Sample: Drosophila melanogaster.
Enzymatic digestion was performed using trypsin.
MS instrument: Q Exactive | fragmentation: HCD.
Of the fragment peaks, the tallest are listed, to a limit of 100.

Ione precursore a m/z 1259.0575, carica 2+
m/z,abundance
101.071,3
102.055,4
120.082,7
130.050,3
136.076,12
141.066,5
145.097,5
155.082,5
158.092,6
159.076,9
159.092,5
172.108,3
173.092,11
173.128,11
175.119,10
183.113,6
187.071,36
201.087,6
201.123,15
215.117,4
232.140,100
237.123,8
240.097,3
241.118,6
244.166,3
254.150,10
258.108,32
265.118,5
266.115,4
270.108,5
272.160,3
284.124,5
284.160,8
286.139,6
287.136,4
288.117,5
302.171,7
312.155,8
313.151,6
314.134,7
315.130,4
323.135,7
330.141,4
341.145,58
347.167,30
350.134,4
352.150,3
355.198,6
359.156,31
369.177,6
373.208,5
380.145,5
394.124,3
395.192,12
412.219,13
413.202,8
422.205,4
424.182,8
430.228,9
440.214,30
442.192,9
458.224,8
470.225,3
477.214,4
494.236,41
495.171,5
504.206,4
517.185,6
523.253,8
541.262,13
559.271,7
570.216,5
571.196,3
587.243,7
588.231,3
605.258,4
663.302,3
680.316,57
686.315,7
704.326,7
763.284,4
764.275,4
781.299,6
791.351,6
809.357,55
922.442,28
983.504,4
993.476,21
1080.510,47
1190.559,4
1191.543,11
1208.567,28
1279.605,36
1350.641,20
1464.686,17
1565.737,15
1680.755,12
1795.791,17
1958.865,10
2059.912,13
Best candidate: GEATVTYDDTNAAQSAIEWFDGR (high)
Molecular formula: C108H157N29O41
Calculated monoisotopic mass: 2516.1092 Da
Share of listed intensity explained: 82%
Backbone bonds with an ion: 21 of 22
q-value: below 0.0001
Protein: RNA-binding protein cabeza (caz, Q27294)
Position in protein: 170-192
Neutral mass: 2516.100 Da
Order not shown by the fragments: G1-E2
Annotated peaks:
mz,ion
101.071,imm(Q)
102.055,imm(E)
120.082,imm(F)
136.076,imm(Y)
145.097,int(AT-CO)
155.082,int(AT-H2O)
158.092,y1-NH3+
159.076,a2+
159.092,imm(W)
173.092,int(AT)
173.128,int(TV-CO)
175.119,y1+
183.113,int(TV-H2O)
187.071,b2+
201.087,int(EA)
201.123,int(TV)
215.117,y2-NH3+
232.140,y2+
237.123,int(TY-CO)
240.097,b3-H2O+
254.150,int(ATV-H2O)
258.108,b3+
265.118,int(TY)
272.160,int(ATV)
284.160,int(TVT-H2O)
287.136,int(TNA)
302.171,int(TVT)
330.141,y3-NH3+
341.145,b4-H2O+
347.167,y3+
359.156,b4+
373.208,int(ATVT)
380.145,int(TYD)
394.124,int(YDD)
430.228,a5+
440.214,b5-H2O+
458.224,b5+
477.214,y4-NH3+
494.236,y4+
495.171,int(TYDD)
541.262,b6-H2O+
559.271,b6+
680.316,y5+
704.326,b7-H2O+
791.351,y6-H2O+
809.357,y6+
922.442,y7+
993.476,y8+
1080.510,y9+
1190.559,y10-H2O+
1191.543,y10-NH3+
1208.567,y10+
1279.605,y11+
1350.641,y12+
1464.686,y13+
1565.737,y14+
1680.755,y15+
1795.791,y16+
1958.865,y17+
2059.912,y18+